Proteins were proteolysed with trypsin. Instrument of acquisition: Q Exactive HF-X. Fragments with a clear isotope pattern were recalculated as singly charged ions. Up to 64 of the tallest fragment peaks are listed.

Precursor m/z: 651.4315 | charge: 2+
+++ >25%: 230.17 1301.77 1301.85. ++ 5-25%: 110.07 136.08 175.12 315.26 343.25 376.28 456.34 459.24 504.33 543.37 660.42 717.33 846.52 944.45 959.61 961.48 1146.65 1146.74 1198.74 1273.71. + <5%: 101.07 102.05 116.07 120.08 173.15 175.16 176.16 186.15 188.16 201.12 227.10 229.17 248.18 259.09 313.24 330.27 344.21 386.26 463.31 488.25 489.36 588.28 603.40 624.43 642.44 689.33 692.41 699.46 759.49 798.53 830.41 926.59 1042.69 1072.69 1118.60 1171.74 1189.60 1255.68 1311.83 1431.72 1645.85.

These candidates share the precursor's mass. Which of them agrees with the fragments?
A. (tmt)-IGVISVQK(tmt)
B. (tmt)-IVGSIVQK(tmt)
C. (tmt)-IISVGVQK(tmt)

Choose C, (tmt)-IISVGVQK(tmt). The number of matched b and y ions is 8 for A, 8 for B and 14 for C.

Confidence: 99%
Explained peaks: 230.17 [whole tag] | 1301.85 [prec] | 376.28 [y1] | 343.25 [b1] | 315.26 [a1] | 660.42 [y4] | 846.52 [y6] | 959.61 [y7] | 456.34 [b2] | 543.37 [b3] | 504.33 [y2] | 699.46 [b5] | 759.49 [y5] | 101.07 [Q immonium] | 798.53 [b6] | 642.44 [b4] | 624.43 [b4-H2O] | 603.40 [y3] | 926.59 [b7]